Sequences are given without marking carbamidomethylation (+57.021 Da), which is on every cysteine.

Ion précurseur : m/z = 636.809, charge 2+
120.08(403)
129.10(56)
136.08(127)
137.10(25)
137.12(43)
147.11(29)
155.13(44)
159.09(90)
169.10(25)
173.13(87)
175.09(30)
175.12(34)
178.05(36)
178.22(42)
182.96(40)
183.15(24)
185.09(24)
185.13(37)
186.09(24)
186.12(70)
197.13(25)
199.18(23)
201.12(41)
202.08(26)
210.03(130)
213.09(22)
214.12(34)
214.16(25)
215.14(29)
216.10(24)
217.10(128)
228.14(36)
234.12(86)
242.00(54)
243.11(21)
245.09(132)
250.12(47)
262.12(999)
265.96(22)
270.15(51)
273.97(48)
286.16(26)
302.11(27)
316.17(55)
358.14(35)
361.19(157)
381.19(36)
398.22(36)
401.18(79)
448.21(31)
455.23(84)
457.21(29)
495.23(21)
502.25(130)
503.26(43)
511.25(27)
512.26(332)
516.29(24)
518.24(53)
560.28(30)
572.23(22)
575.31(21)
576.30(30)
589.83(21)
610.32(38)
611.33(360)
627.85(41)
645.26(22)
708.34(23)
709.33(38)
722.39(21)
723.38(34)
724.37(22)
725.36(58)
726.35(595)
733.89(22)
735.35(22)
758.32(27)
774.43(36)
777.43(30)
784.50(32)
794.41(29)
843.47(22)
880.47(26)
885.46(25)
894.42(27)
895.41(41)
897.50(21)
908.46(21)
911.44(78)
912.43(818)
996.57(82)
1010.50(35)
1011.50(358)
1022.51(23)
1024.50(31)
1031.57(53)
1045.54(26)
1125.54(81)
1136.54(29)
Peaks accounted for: 155.13 [y(1) +K[+8.0142]]; 270.15 [y(2) +D]; 398.22 [y(3) +Q]; 455.23 [y(4) +G]; 512.26 [y(5) +G]; 611.33 [y(6) +V]; 726.35 [y(7) +D]; 912.43 [y(8) +W]; 1011.50 [y(9) +V]; 1125.54 [y(10) +N]; 262.12 [b(2) +FN]; 361.19 [b(3) +V]; 137.12 [y(1)-H2O]; 381.19 [y(3)-NH3]; 495.23 [y(5)-NH3]; 708.34 [y(7)-H2O]; 709.33 [y(7)-NH3]; 894.42 [y(8)-H2O]; 895.41 [y(8)-NH3]; 448.21 [y(8)-NH3(2+)]; 245.09 [b(2)-NH3]; 645.26 [b(5)-NH3]; 234.12 [a(2)]; 186.09 [GQ internal]; 186.12 [NV-CO internal]; 214.12 [NV internal]; 243.11 [GGQ internal]; 286.16 [VW internal]; 302.11 [WD internal]; 358.14 [GGQD internal]; 401.18 [VWD internal]; 120.08 [imm F]; 159.09 [imm W]
Putative peptide: FNVWDVGGQDK[+8.0142] (firm, 99%)
Formula: C51[13C]6H81N13[15N]2O18 | Theoretical neutral mass: 1271.6026 Da | Matched intensity: 66% | Stretches of unproven order: none

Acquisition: The material is from Homo sapiens. Sample conditions: strain: PC-3; material: cells; extract: streptavidin pull-down of APEX-biotinylated proteins; silac mix: light empty-vector APEX control and heavy APEX-G3BP1. Proteolysis was carried out with trypsin. Peptides were fragmented with HCD and the spectra were recorded on Orbitrap Fusion Lumos.